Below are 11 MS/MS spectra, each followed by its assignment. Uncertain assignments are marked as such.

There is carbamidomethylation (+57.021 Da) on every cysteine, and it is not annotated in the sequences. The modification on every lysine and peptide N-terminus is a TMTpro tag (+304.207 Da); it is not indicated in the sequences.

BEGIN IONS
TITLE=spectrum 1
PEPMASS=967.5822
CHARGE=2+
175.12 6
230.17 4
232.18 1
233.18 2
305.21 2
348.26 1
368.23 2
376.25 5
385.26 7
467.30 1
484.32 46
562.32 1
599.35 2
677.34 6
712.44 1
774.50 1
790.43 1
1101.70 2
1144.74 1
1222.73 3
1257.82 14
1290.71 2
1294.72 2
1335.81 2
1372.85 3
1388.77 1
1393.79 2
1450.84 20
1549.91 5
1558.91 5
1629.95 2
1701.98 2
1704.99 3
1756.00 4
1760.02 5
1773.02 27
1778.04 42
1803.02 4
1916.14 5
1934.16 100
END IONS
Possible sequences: {"AGEDLKIDVPIR": "99%"}
PTMs: only the fixed ones
Peaks accounted for:
1934.16: precursor
484.32: y4
1450.84: b8
1257.82: y8
385.26: y3
175.12: y1
677.34: b4
1549.91: b9
1558.91: y11
376.25: b1
1222.73: b6
1372.85: y9
305.21: intact tag
1335.81: b7
368.23: y3-NH3
599.35: y5
562.32: b3
467.30: y4-NH3
348.26: a1
712.44: y6
1144.74: y7
790.43: b5
774.50: DLKI internal

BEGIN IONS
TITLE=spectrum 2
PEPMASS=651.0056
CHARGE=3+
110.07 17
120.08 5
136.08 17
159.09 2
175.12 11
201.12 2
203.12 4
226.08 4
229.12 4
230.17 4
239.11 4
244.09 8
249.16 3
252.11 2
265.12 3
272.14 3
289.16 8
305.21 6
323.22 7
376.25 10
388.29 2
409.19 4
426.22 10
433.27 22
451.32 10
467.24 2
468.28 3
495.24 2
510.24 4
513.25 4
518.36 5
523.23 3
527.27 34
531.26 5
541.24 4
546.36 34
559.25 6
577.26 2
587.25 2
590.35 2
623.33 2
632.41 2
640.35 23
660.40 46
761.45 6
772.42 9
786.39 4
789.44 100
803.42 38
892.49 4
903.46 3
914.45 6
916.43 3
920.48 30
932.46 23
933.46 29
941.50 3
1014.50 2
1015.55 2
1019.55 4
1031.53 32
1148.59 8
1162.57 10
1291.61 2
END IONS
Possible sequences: {"AGLNEMVEYITHNR": "99%"}
PTMs: only the fixed ones
Peaks accounted for:
789.44: b5
660.40: b4
803.42: y6
546.36: b3
527.27: y4
1031.53: y8
920.48: b6
640.35: y5
932.46: y7
433.27: b2
136.08: immonium Y
110.07: immonium H
175.12: y1
376.25: b1
426.22: y3
1162.57: y9
772.42: b5-NH3
289.16: y2
1148.59: b8
244.09: NE internal
761.45: a5
305.21: intact tag
914.45: y7-H2O
518.36: a3
1019.55: b7
409.19: y3-NH3
226.08: NE-H2O internal
229.12: VE internal
510.24: y4-NH3
239.11: TH internal
786.39: y6-NH3
892.49: a6
903.46: b6-NH3
272.14: y2-NH3
252.11: HN internal
201.12: VE-CO internal
623.33: y5-NH3
1291.61: y10
1014.50: y8-NH3
632.41: a4

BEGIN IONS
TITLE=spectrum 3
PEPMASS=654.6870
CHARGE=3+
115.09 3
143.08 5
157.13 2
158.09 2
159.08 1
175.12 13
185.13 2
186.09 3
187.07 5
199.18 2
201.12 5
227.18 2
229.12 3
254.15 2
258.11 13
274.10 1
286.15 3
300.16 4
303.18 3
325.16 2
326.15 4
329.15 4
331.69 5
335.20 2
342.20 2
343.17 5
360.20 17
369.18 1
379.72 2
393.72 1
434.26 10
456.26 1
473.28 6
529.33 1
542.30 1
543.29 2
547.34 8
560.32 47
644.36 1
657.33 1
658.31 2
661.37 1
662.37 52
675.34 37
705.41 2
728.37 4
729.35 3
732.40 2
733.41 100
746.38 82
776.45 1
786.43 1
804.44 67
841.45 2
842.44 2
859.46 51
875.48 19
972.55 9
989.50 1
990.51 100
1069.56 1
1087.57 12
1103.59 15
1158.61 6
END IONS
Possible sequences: {"ELDAAADLLADSLGQR": "99%"}
PTMs: only the fixed ones
Peaks accounted for:
990.51: b7
733.41: b4
746.38: y7
804.44: b5
662.37: b3
859.46: y8
560.32: y5
675.34: y6
875.48: b6
360.20: y3
1103.59: b8
258.11: DAA internal
175.12: y1
1087.57: y10
434.26: b1
972.55: y9
547.34: b2
473.28: y4
1158.61: y11
201.12: SL internal
187.07: DA internal
343.17: y3-NH3
143.08: AA internal
329.15: DAAA internal
728.37: y7-H2O
300.16: LDA internal
229.12: LD internal
729.35: y7-NH3
303.18: y2
286.15: y2-NH3
186.09: GQ internal
115.09: AA-CO internal
199.18: LL-CO internal
158.09: y1-NH3
841.45: y8-H2O
658.31: y6-NH3
185.13: LA internal
842.44: y8-NH3
705.41: a4
157.13: LA-CO internal
227.18: LL internal
342.20: DLL internal
543.29: y5-NH3
644.36: b3-H2O
529.33: b2-H2O
657.33: y6-H2O
456.26: y4-NH3
542.30: y5-H2O
776.45: a5
786.43: b5-H2O
274.10: ADS internal
1069.56: y10-H2O
159.08: DA-CO internal

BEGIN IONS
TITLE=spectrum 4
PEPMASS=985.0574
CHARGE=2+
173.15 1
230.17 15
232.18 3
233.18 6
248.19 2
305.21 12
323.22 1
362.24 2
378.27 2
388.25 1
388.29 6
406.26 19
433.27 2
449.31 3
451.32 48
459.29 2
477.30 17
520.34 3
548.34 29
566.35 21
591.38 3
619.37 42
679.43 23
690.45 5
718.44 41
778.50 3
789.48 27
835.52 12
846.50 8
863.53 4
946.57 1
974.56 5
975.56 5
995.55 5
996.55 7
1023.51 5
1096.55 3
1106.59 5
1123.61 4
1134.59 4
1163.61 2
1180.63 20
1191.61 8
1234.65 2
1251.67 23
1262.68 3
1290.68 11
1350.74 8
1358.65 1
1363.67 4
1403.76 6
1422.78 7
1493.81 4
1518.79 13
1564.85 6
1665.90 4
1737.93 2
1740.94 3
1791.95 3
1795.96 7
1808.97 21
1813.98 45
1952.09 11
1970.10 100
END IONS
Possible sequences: {"TAAAVAGQCGVLDK": "99%"}
PTMs: only the fixed ones
Peaks accounted for:
451.32: y1
619.37: b4
718.44: b5
548.34: b3
789.48: b6
679.43: y3
1251.67: y9
566.35: y2
1180.63: y8
406.26: b1
477.30: b2
1518.79: b13
305.21: intact tag
835.52: y5
1290.68: b11
1350.74: y10
846.50: b7
1191.61: b10
1403.76: b12
975.56: b8 M+1
974.56: b8
995.55: y6
690.45: a5
1106.59: y7-NH3
1134.59: b9
1123.61: y7
520.34: a3
591.38: a4
778.50: y4
1262.68: a11
449.31: a2
378.27: a1
459.29: b2-H2O
1234.65: y9-NH3
1163.61: y8-NH3
946.57: a8

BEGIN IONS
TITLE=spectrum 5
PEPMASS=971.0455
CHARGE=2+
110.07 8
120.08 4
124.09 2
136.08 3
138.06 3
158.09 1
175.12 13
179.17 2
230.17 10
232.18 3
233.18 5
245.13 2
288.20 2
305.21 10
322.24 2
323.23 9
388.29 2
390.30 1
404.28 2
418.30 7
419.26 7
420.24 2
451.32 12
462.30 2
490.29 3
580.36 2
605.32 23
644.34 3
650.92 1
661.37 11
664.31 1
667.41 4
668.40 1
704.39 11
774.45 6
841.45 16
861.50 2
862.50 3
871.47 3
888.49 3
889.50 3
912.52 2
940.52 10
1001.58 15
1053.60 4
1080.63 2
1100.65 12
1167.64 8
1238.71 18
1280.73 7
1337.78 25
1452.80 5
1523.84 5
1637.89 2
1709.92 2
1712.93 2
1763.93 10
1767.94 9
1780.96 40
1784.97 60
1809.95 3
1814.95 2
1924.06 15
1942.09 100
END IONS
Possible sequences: {"NADVHVINLPFLER": "99%"}
PTMs: only the fixed ones
Peaks accounted for:
605.32: b3
841.45: b5
1001.58: y8
175.12: y1
1100.65: y9
661.37: y5
704.39: b4
305.21: intact tag
940.52: b6
110.07: immonium H
1167.64: b8
419.26: b1
1280.73: b9
774.45: y6
120.08: immonium F
1053.60: b7
889.50: y7 M+1
888.49: y7
644.34: y5-NH3
871.47: y7-NH3
490.29: b2
912.52: a6
462.30: a2
158.09: y1-NH3

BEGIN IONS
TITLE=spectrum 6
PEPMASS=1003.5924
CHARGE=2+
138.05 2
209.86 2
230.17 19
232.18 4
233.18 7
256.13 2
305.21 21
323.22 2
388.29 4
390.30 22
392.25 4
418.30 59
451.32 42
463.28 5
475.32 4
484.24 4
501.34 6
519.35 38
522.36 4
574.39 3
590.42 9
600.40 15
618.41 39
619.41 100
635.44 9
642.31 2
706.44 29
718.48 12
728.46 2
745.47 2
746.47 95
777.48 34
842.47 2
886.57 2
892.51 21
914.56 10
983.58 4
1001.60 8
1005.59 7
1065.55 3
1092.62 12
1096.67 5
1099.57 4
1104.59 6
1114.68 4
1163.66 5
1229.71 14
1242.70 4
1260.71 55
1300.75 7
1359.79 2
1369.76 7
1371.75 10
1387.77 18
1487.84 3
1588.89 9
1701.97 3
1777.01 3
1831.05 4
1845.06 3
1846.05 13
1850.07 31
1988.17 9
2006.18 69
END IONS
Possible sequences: {"ITVQPASIDASPAK": "99%"}
PTMs: only the fixed ones
Peaks accounted for:
619.41: y3
746.47: b4
2006.18: precursor
418.30: b1
1260.71: y10
451.32: y1
618.41: b3
519.35: b2
777.48: y5
706.44: y4
390.30: a1
305.21: intact tag
892.51: y6
1387.77: b11
600.40: b3-H2O
1229.71: b9
718.48: a4
1092.62: y8
914.56: b6
1371.75: y11-NH3
1588.89: y13
590.42: a3
1001.60: b7
1369.76: b11-H2O
1005.59: y7
1300.75: b10
501.34: b2-H2O
1163.66: y9
1096.67: b8-H2O
484.24: PASID internal
1114.68: b8
522.36: y2
1242.70: y10-H2O
983.58: b7-H2O
1487.84: y12
728.46: b4-H2O
886.57: a6
1359.79: a11
256.13: PAS internal

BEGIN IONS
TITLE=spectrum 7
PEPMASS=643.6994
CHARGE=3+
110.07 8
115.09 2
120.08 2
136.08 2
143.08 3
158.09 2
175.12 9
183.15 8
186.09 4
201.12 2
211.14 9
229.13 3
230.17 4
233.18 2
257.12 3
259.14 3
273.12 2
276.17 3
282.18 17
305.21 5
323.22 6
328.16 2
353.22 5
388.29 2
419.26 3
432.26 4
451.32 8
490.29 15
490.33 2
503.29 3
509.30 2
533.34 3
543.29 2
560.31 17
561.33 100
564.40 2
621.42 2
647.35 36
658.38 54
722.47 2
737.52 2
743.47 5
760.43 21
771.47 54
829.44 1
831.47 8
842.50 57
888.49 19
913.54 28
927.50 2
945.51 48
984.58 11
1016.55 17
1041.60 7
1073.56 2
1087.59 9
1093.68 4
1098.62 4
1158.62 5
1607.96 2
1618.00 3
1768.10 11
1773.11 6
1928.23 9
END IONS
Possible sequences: {"NAAPLAAAGGAISGAGVTR": "99%"}
PTMs: only the fixed ones
Peaks accounted for:
561.33: b3
842.50: b6
771.47: b5
658.38: b4
945.51: y11
647.35: y7
913.54: b7
760.43: y8
888.49: y10
1016.55: y12
282.18: APL internal
560.31: y6
490.29: b2
984.58: b8
1087.59: y13
175.12: y1
211.14: PL internal
831.47: y9
183.15: PL-CO internal
1041.60: b9
1158.62: y14
305.21: intact tag
353.22: AAPL internal
743.47: a5
186.09: AGG internal
432.26: y4
1098.62: b10
257.12: AAGG internal
419.26: b1
276.17: y2
259.14: y2-NH3
533.34: a3
503.29: y5
143.08: AA internal
115.09: AA-CO internal
927.50: y11-H2O
543.29: y6-NH3
158.09: y1-NH3
201.12: IS internal
273.12: SGAG internal

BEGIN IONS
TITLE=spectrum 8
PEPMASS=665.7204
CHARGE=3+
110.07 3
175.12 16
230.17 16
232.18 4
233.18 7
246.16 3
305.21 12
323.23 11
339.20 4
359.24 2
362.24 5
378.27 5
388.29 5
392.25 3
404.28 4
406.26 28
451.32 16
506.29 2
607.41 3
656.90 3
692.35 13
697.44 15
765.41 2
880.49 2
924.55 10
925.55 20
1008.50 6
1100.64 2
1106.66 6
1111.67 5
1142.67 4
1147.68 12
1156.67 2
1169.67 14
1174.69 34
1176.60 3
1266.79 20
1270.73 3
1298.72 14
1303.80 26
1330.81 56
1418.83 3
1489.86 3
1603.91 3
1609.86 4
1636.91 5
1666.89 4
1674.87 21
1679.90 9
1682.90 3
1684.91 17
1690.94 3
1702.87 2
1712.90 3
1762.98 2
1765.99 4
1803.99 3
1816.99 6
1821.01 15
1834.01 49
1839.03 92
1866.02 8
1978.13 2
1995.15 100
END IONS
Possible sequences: {"SNADSSKPLQIAR": "99%"}
PTMs: only the fixed ones
Peaks accounted for:
1995.15: precursor
1303.80: y9
175.12: y1
697.44: y6
1298.72: b7
692.35: b4
305.21: intact tag
1636.91: b10
1418.83: y10
392.25: b1
1603.91: y12
246.16: y2
1489.86: y11
1270.73: a7
506.29: b2
359.24: y3

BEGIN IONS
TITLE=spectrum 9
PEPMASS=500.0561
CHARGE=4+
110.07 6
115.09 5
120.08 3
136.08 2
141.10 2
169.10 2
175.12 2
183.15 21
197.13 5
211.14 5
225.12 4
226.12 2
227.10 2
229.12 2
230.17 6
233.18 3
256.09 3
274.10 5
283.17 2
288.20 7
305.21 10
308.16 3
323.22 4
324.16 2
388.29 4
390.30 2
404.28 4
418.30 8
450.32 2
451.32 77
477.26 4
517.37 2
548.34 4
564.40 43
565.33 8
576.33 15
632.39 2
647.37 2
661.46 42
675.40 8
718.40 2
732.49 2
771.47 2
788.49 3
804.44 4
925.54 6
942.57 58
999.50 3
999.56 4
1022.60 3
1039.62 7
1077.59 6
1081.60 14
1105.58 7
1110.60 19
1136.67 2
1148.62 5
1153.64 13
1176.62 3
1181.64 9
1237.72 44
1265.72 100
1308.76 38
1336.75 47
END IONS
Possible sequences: {"VLDRPGPPEAPLK": "99%"}
PTMs: only the fixed ones
Peaks accounted for:
1265.72: b9
451.32: y1
942.57: b6
1336.75: b10
1237.72: a9
564.40: y2
661.46: y3
1308.76: a10
183.15: PL-CO internal
305.21: intact tag
1039.62: b7
925.54: b6-NH3
211.14: PL internal
404.28: b1
1022.60: b7-NH3
788.49: b4
1136.67: b8
632.39: b3
771.47: b4-NH3
169.10: AP internal
227.10: PE internal
517.37: b2
141.10: AP-CO internal
324.16: PPE internal
732.49: y4
229.12: LD internal

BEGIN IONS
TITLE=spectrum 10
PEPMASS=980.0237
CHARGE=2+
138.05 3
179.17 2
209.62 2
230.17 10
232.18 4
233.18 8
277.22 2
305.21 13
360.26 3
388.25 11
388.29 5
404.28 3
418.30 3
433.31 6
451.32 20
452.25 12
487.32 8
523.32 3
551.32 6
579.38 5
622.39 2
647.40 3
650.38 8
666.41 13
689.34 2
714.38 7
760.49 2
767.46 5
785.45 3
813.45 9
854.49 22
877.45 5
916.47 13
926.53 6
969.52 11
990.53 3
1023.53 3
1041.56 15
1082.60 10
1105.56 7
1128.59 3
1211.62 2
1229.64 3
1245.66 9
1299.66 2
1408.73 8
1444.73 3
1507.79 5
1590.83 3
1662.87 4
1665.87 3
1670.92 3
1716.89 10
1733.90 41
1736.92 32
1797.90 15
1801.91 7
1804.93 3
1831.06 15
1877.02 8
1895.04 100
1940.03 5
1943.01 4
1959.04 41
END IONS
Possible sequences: {"M[+15.9949]VYYLDSTSQK": "99%"}
PTMs: oxidation on M1
Peaks accounted for:
1959.04: precursor
854.49: y5
451.32: y1
1041.56: b6-CH4SO
305.21: intact tag
666.41: y3
452.25: b1
969.52: y6
1082.60: y7
1245.66: y8
813.45: b4-CH4SO
650.38: b3-CH4SO
1408.73: y9
487.32: b2-CH4SO
1105.56: b6
714.38: b3
433.31: y1-H2O
926.53: b5-CH4SO
551.32: b2
877.45: b4
579.38: y2
767.46: y4
1507.79: y10
990.53: b5
1128.59: b7-CH4SO
1444.73: b10-CH4SO
1229.64: b8-CH4SO
523.32: a2

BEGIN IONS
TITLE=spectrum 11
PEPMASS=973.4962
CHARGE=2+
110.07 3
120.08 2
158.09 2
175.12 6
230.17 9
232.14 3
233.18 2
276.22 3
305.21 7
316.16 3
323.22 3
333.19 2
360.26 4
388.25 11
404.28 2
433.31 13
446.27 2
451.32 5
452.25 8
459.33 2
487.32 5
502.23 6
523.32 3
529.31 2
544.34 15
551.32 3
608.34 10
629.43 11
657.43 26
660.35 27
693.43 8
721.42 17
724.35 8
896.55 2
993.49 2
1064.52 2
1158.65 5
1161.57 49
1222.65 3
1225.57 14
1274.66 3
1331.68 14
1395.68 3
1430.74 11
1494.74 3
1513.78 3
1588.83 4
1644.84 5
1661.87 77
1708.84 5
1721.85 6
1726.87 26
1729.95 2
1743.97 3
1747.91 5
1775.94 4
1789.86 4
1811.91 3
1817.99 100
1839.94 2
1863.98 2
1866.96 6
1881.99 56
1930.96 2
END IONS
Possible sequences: {"M[+15.9949]VGIPAAFDM[+15.9949]MLTGR": "50%", "M[+15.9949]VGIPAAFDMM[+15.9949]LTGR": "40%"}
The peaks do not settle the modification site.
Peaks accounted for, taking the likeliest candidate:
1161.57: y11-CH4SO
660.35: y6-CH4SO
657.43: b4-CH4SO
721.42: b4
544.34: b3-CH4SO
1225.57: y11
1331.68: y13-CH4SO
1430.74: y14-CH4SO
608.34: b3
724.35: y6
452.25: b1
693.43: a4
305.21: intact tag
175.12: y1
487.32: b2-CH4SO
1158.65: b9-CH4SO
316.16: y3-NH3
1395.68: y13
232.14: y2
551.32: b2
523.32: a2
1494.74: y14
1222.65: b9
1274.66: y12-CH4SO
1064.52: y10-CH4SO
158.09: y1-NH3
120.08: immonium F
896.55: b7-CH4SO
993.49: y9-CH4SO
446.27: y4
333.19: y3

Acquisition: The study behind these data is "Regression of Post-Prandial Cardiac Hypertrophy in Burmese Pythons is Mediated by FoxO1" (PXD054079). The sample under study is from Python bivittatus. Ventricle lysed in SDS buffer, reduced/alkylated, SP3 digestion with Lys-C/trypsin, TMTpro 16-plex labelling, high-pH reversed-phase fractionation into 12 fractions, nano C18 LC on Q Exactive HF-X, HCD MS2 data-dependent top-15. Enzymatic digestion was performed using trypsin. Which instrument? Q Exactive HF-X. These are deconvoluted peaks, so an ion of higher charge, the precursor included, can appear at its 1+ m/z.